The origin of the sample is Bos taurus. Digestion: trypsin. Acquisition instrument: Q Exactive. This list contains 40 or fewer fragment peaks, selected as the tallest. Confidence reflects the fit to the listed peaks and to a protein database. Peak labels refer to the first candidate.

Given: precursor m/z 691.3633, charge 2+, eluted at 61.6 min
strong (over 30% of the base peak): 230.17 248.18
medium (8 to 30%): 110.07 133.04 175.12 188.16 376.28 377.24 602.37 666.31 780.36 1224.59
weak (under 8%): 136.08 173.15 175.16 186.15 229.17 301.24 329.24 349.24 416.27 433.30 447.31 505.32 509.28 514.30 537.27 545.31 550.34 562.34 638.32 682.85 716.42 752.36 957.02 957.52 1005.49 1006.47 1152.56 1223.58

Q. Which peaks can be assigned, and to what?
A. y1 +K[TMT6plex] 376.28 | y2 +E 505.32 | y3 +P 602.37 | y4 +N 716.42 | y6 +C[Carbamidomethyl]E 1005.49 | b1 +[TMT6plex]-F 377.24 | b2 +C[Carbamidomethyl] 537.27 | b3 +E 666.31 | b4 +N 780.36 | a1 349.24 | a2 509.28 | a3 638.32 | a4 752.36 | parent-NH3 2+ 682.85 | immonium C(cam) 133.04 | whole tag 230.17

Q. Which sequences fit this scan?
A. [TMT6plex]-FC[Carbamidomethyl]ENPEK[TMT6plex]
Assignment confidence: 99%

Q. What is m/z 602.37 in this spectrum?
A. The m/z 602.37 peak is y3, meaning the last 3 residues (PEK), charge 1+.

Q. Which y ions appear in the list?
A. y1, y2, y3, y4 and y6.